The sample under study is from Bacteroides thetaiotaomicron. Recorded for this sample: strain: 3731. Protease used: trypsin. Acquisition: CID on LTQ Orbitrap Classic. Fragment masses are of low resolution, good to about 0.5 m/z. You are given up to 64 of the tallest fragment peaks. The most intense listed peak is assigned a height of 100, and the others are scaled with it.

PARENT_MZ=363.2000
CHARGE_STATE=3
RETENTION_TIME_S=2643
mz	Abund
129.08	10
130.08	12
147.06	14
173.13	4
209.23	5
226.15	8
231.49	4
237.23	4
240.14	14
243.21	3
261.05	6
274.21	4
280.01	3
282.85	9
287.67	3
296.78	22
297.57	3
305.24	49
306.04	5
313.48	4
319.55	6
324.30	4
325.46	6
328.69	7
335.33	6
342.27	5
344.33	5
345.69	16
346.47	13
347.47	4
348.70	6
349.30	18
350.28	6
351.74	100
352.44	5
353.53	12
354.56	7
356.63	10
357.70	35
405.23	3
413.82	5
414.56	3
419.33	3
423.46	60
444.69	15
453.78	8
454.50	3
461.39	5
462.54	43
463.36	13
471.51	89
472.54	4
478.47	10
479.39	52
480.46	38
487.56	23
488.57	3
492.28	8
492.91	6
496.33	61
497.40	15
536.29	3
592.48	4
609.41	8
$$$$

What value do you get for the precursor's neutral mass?
1086.578 Da. Working: subtract the proton mass 1.00728 from the m/z, then multiply by 3.

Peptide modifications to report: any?
No, none.

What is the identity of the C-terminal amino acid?
Lysine [K].

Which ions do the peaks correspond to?
130.08 -> y1-NH3 | 147.06 -> y1 | 226.15 -> b2-NH3 | 243.21 -> b2 | 282.85 -> y7^3 | 305.24 -> y5^2 | 342.27 -> b3 | 349.30 -> y3 | 350.28 -> y3 isotope | 423.46 -> y7^2 | 462.54 -> b8-H2O^2 | 471.51 -> b8^2 | 479.39 -> b4 | 487.56 -> y8^2 | 496.33 -> y4 | 497.40 -> y4 isotope | 592.48 -> b5 | 609.41 -> y5

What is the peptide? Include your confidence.
NKVHIFSDK
Confidence: 99%

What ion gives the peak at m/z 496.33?
Peak at m/z 496.33, assigned y4: the last 4 residues (FSDK), charge 1+.

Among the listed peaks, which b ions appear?
b2, b3, b4, b5 and b8.